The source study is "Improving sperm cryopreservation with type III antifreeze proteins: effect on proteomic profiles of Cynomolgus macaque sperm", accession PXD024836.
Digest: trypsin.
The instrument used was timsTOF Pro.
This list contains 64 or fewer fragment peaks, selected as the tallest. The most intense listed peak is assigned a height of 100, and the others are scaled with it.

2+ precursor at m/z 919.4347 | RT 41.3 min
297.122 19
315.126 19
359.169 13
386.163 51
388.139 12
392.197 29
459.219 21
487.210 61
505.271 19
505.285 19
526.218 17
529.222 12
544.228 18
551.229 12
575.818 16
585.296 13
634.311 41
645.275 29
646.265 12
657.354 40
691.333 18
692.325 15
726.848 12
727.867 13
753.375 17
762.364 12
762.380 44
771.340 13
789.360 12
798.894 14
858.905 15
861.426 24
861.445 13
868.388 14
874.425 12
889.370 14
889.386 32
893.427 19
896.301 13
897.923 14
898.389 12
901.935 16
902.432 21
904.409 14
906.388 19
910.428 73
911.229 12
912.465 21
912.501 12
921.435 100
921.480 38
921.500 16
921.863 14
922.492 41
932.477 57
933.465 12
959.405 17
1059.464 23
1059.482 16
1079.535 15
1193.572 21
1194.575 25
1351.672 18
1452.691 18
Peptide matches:
- DQAATGTNFAVQEINMK, secure
Intensity explained: 49%; Bond coverage: 12 of 16; Residues whose order the peaks leave open: D1-A3, N15-K17
Annotation: {"297.122": "b3-H2O", "315.126": "b3", "359.169": "internal INM", "386.163": "b4", "392.197": "y3", "487.210": "b5", "505.285": "y4", "526.218": "b6-H2O", "544.228": "b6", "634.311": "y5", "645.275": "b7", "726.848": "y13++", "753.375": "y14-H2O++", "762.364": "y14++", "762.380": "y6", "861.445": "y7", "889.370": "b9-NH3", "906.388": "b9", "910.428": "p-H2O++", "932.477": "y8", "959.405": "b10-H2O", "1059.482": "b11-NH3", "1079.535": "y9", "1193.572": "y10", "1194.575": "y10 isotope", "1351.672": "y12", "1452.691": "y13"}